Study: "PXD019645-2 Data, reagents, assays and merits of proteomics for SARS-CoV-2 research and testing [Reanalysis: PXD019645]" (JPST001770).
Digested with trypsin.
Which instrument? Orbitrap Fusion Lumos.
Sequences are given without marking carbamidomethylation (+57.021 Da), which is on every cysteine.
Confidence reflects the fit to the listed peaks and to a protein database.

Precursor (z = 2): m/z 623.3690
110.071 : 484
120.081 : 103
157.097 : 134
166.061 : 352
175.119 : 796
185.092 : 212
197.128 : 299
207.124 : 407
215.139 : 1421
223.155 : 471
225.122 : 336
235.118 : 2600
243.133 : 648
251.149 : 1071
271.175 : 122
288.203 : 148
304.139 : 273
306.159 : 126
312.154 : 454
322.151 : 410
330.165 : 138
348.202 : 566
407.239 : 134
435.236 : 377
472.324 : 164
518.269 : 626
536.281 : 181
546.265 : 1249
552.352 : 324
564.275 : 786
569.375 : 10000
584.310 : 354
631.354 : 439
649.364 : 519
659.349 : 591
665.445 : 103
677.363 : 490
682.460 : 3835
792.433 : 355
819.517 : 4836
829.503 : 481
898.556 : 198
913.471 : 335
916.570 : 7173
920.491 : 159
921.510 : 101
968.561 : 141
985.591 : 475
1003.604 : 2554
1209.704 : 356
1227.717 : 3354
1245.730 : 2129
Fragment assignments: y1 +R (175.119), y2 +I (288.203), y4 +AL (472.324), y5 +P (569.375), y6 +L (682.460), y7 +H (819.517), y8 +P (916.570), y9 +S (1003.604), b2 +EL (243.133), b3 +S (330.165), b5 +PH (564.275), b6 +L (677.363), y2-NH3 (271.175), y5-NH3 (552.352), y9-H2O (985.591), b2-H2O (225.122), b3-H2O (312.154), b5-H2O (546.265), b6-H2O (659.349), a2 (215.139), a5 (536.281), a6 (649.364), prec (1245.730), internal SP-CO (157.097), internal SP (185.092), internal PH-CO (207.124), internal HL-CO (223.155), internal PH (235.118), internal HL (251.149), internal SPH-H2O (304.139), internal SPH (322.151), internal PHL (348.202), internal LSPH (435.236), H immonium (110.071)
Peptide: ELSPHLPALIR 99%
Chemical formula: C57H96N16O15
Theoretical neutral mass: 1244.7241 Da
Precursor mass error: -0.5 ppm
Measured neutral mass: 1244.723 Da
Residues the ladder does not order: E1-L2, A8-L9